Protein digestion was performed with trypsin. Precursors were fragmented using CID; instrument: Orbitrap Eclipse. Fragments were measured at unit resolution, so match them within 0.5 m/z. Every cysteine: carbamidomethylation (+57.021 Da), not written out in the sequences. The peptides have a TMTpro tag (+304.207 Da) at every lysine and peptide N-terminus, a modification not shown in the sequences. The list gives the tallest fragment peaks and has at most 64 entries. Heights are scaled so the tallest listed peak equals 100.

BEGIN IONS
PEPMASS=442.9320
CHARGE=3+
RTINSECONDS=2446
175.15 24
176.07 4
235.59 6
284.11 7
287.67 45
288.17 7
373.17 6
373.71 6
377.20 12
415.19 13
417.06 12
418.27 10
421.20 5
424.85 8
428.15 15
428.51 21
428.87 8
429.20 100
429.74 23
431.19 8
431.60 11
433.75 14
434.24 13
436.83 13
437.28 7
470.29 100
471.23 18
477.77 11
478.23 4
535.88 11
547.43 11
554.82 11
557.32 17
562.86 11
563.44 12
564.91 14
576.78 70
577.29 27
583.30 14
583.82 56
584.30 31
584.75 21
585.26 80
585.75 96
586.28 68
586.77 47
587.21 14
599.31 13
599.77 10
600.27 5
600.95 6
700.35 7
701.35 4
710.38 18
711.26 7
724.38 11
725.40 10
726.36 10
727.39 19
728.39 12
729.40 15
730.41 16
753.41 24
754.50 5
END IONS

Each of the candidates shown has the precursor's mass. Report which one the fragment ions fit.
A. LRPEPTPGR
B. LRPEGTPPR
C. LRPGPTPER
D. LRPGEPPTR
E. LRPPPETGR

The answer is LRPGEPPTR, option D. b and y ions matched in the spectrum: 6 for A, 9 for B, 8 for C, 13 for D and 7 for E.

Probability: 99%
Identified fragments:
- 175.15: y1
- 373.17: y3
- 470.29: y4
- 235.59: y4(2+)
- 599.31: y5
- 753.41: y7
- 377.20: y7(2+)
- 287.67: b2(2+)
- 429.20: b5(2+)
- 477.77: b6(2+)
- 576.78: b8(2+)
- 471.23: y4+i
- 754.50: y7+i